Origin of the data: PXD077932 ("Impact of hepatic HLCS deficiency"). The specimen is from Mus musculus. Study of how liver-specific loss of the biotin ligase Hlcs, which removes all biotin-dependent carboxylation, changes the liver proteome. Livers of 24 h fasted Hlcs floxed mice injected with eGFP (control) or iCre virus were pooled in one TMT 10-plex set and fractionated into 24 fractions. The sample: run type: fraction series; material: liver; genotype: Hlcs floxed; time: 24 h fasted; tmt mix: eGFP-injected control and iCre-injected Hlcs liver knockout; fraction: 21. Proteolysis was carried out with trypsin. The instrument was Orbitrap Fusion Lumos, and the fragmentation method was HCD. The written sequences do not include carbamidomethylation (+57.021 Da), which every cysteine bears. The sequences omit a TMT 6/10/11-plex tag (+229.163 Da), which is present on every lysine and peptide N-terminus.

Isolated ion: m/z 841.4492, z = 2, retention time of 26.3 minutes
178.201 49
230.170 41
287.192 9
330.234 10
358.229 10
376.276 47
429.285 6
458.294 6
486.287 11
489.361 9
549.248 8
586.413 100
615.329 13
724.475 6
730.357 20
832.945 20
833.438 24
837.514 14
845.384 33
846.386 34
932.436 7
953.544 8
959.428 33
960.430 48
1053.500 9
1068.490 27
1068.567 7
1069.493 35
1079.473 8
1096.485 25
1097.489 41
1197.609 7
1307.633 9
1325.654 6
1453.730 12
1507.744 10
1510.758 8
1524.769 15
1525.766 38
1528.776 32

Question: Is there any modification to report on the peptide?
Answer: None to report.

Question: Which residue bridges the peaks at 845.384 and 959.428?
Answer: It works out to 114.044, which fits asparagine (N) (residue mass 114.043).

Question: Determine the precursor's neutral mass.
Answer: The m/z less the proton mass (1.00728), all multiplied by 2, is 1680.884 Da.

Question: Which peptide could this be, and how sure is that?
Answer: {"GAQEDDNHPLK": 0.99}

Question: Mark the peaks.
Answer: {"586.41": "y3", "376.28": "y1", "230.17": "tag ion", "1069.49": "a8 iso1", "846.39": "b6 iso1", "845.38": "b6", "959.43": "b7", "1068.49": "a8", "1096.49": "b8", "730.36": "b5", "837.51": "y5", "615.33": "b4", "486.29": "b3", "358.23": "b2", "330.23": "a2", "287.19": "b1", "489.36": "y2", "1307.63": "y9-NH3", "458.29": "a3"}

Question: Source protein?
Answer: Cytochrome P450 2C54 (Cyp2c54, Q6XVG2), residues 271 to 281.

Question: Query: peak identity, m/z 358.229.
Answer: Assignment for m/z 358.229: b2, i.e. the first 2 residues (GA), charge 1+.